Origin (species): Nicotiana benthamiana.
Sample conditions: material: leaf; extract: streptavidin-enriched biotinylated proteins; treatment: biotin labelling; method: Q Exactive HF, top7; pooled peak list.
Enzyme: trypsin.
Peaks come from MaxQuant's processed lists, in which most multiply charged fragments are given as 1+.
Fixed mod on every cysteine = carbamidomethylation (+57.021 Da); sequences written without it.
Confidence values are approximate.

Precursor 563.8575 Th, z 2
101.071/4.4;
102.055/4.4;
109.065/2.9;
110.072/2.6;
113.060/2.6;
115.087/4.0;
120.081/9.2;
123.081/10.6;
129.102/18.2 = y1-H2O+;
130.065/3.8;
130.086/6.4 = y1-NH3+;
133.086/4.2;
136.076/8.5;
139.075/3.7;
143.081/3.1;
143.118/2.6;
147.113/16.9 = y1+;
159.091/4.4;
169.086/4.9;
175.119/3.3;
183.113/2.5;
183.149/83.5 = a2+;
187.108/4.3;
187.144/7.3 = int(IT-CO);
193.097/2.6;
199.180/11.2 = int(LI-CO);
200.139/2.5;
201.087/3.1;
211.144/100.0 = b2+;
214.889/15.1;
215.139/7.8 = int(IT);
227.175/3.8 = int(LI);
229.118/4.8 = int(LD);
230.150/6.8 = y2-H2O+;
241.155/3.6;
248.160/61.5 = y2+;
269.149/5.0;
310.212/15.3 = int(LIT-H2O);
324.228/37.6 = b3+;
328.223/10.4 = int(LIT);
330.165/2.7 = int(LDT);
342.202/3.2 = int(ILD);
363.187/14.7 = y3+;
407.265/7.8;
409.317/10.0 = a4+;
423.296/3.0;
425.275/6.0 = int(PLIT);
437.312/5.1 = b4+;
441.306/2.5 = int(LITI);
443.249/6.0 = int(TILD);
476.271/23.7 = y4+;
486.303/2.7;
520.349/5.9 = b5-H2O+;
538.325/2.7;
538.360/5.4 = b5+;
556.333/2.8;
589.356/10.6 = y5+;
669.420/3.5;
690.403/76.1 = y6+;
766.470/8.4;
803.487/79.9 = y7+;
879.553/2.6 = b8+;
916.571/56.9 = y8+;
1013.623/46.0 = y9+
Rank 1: LPLITILDTK
Est. probability: 0.99
Modifications: none
Monoisotopic mass: 1125.7009 Da
Error: -0.4 ppm
Bond coverage: 9 of 9
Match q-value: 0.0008
Observed mass: 1125.700 Da